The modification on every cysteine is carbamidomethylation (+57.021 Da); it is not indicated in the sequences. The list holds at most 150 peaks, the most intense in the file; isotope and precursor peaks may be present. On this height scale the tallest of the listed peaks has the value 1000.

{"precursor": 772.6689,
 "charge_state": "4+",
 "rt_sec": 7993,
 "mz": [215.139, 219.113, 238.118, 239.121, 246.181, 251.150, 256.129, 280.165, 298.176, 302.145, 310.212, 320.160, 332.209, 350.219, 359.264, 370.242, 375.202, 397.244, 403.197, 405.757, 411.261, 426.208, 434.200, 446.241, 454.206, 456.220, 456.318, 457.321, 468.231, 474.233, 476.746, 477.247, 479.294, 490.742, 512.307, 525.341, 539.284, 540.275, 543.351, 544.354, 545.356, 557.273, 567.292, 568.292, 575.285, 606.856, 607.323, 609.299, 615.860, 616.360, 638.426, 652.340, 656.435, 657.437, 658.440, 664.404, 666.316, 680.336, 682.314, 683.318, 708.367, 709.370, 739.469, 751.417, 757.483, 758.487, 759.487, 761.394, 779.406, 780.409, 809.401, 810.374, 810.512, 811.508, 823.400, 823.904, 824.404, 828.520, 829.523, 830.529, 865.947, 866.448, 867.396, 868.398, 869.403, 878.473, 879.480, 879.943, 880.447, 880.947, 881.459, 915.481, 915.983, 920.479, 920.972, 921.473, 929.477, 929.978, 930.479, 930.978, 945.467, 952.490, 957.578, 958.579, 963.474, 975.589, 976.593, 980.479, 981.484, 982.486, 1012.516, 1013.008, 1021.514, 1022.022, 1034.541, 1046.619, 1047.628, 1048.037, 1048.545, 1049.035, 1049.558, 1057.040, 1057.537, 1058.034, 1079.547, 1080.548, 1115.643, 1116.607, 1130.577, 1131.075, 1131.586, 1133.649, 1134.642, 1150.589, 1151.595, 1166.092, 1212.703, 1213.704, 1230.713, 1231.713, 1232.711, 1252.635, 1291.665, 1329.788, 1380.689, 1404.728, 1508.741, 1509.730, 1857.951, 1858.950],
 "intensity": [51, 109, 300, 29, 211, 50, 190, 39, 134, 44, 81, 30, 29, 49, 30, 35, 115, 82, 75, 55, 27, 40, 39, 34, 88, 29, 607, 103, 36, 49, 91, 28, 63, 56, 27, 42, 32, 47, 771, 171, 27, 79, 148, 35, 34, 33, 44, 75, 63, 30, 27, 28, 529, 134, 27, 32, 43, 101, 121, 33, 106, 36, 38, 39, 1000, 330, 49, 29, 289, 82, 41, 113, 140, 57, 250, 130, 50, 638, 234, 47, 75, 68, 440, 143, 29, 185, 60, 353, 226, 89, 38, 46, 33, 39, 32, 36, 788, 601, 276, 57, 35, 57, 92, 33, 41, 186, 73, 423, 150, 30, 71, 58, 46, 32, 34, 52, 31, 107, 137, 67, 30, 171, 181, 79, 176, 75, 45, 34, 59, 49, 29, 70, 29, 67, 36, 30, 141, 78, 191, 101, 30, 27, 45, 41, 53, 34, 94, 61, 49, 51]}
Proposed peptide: GASTHLDQGIVATEQHLVPSAFATLSPIVK - confident
Theoretical neutral mass: 3086.6400 Da
Precursor mass error: +2.1 ppm
Organism: Leishmania tarentolae
Neutral mass: 3086.646 Da
Residues the ladder does not order: G1-H5, T13-E14, V29-K30
Annotated peaks: y2 = 246.181 | y3 = 359.264 | y4 = 456.318 | y5 = 543.351 | y6 = 656.435 | y7 = 757.483 | y8 = 828.520 | y9 = 975.589 | y10 = 1046.619 | y11 = 1133.649 | y12 = 1230.713 | y12++ = 615.860 | y13 = 1329.788 | b5 = 454.206 | b6 = 567.292 | b7 = 682.314 | b8 = 810.374 | b9 = 867.396 | b9++ = 434.200 | b10 = 980.479 | b10++ = 490.742 | b11 = 1079.547 | b11++ = 540.275 | b12 = 1150.589 | b14 = 1380.689 | b15 = 1508.741 | b16++ = 823.400 | b17++ = 879.943 | b18 = 1857.951 | b18++ = 929.477 | b19+++ = 652.340 | b20++ = 1021.514 | b21++ = 1057.040 | b22++ = 1130.577 | b23++ = 1166.092 | y5-H2O = 525.341 | y6-H2O = 638.426 | y7-H2O = 739.469 | y7-H2O++ = 370.242 | y8-H2O = 810.512 | y8-H2O++ = 405.757 | y9-H2O = 957.578 | y9-H2O++ = 479.294 | y11-H2O = 1115.643 | y12-H2O = 1212.703 | y12-H2O++ = 606.856 | b18-H2O++ = 920.479 | b20-H2O++ = 1012.516 | b21-H2O++ = 1048.037 | a5 = 426.208 | a10 = 952.490 | internal TL = 215.139 | internal AF = 219.113 | internal PSA-H2O = 238.118 | internal HL = 251.150 | internal PSA = 256.129 | internal LSP-H2O = 280.165 | internal LSP = 298.176 | internal LVP = 310.212 | internal FAT = 320.160 | internal HLV = 350.219 | internal LVPS = 397.244 | internal PSAF = 403.197 | internal LSPI = 411.261 | internal PSAFA = 474.233 | internal PSAFAT = 575.285 | internal PSA-H2O isotope = 239.121 | y4 isotope = 457.321 | y5 isotope = 544.354 | y5 2nd isotope = 545.356 | b6 isotope = 568.292 | y12++ isotope = 616.360 | y6 isotope = 657.437 | y6 2nd isotope = 658.440 | b7 isotope = 683.318 | y7 isotope = 758.487 | y7 2nd isotope = 759.487 | y8-H2O isotope = 811.508 | b16++ isotope = 823.904 | b16++ 2nd isotope = 824.404 | y8 isotope = 829.523 | y8 2nd isotope = 830.529 | b9 isotope = 868.398 | b9 2nd isotope = 869.403 | b17++ isotope = 880.447 | b17++ 2nd isotope = 880.947 | b18-H2O++ isotope = 920.972 | b18-H2O++ 2nd isotope = 921.473 | b18++ isotope = 929.978 | b18++ 2nd isotope = 930.479 | b18++ 3rd isotope = 930.978 | y9-H2O isotope = 958.579 | y9 isotope = 976.593 | b10 isotope = 981.484 | b10 2nd isotope = 982.486 | b20++ isotope = 1022.022 | y10 isotope = 1047.628 | b21-H2O++ isotope = 1048.545 | b21++ isotope = 1057.537 | b21++ 2nd isotope = 1058.034 | b11 isotope = 1080.548 | b22++ isotope = 1131.075 | b22++ 2nd isotope = 1131.586 | b12 isotope = 1151.595 | y12-H2O isotope = 1213.704 | y12 isotope = 1231.713 | y12 2nd isotope = 1232.711 | b18 isotope = 1858.950

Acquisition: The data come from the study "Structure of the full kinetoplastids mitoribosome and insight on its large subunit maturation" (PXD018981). Species in the dataset: Leishmania tarentolae and Trypanosoma cruzi cruzi. Protein digestion was performed with trypsin. For these measurements the instrument was Q Exactive and fragmentation was done by HCD.